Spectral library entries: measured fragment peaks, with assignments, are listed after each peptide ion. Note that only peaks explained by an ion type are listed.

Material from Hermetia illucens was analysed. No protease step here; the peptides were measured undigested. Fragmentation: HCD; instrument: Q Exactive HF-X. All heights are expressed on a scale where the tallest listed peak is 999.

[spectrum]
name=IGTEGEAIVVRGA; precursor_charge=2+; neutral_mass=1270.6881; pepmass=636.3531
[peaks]
102.0552 148 <immonium E>
141.0664 79 <int GT-18>
143.1180 104 <a2>
147.0768 68 <y2>
159.0767 147 <int GT>
171.1128 308 <b2>
187.0714 77 <int EG>
203.1031 174 <int TE-28>
213.0867 151 <int TE-18>
231.0986 212 <int TE>
254.1491 141 <b3-18>
270.1081 208 <int GTE-18>
272.1601 169 <b3>
288.1200 111 <int GTE>
303.1778 207 <y3>
383.1890 129 <b4-18>
402.2460 268 <y4>
440.2127 56 <b5-18>
501.3149 623 <y5>
542.2930 93 <y11-18^2+>
570.8059 96 <y12-18^2+>
614.4015 480 <y6>
627.3424 80 <p-18^2+>
640.2912 80 <b7-18>
685.4371 750 <y7>
814.4814 276 <y8>
871.4999 999 <y9>
1000.5422 325 <y10>
1101.5863 92 <y11>
1158.6143 348 <y12>
Chance of being right: 0.99